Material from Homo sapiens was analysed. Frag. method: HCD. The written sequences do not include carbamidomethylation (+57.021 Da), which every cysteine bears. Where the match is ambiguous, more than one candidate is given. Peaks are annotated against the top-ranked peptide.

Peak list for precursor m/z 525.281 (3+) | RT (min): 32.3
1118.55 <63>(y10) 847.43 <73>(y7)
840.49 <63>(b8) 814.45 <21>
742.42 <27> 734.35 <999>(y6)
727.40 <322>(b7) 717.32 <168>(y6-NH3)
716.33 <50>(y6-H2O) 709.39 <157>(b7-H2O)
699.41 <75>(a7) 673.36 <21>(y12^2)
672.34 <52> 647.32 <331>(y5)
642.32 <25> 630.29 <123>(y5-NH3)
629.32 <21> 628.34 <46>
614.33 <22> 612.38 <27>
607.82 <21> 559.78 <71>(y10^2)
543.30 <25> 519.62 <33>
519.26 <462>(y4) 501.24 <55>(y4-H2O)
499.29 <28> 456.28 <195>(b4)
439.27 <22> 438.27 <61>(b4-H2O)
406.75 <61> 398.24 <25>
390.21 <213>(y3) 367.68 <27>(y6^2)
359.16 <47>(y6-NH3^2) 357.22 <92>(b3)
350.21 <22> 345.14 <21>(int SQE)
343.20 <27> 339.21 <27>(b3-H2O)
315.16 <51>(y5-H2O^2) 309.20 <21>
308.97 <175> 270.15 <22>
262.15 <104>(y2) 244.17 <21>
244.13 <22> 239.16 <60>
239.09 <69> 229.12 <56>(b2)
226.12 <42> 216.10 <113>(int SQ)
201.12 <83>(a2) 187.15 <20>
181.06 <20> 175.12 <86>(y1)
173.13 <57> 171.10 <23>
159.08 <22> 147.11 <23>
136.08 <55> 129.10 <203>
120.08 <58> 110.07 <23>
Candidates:
  (ac)-VSKVPSSISQEQSR, 99%
Elemental formula: C65H112N20O25
Backbone bonds with an ion: 10 of 13
Protein: CD209 antigen (CD209, Q9NNX6)
Residues: 60-73
Neutral mass: 1572.821 Da
Residues whose order the peaks leave open: V1-S2, P5-S7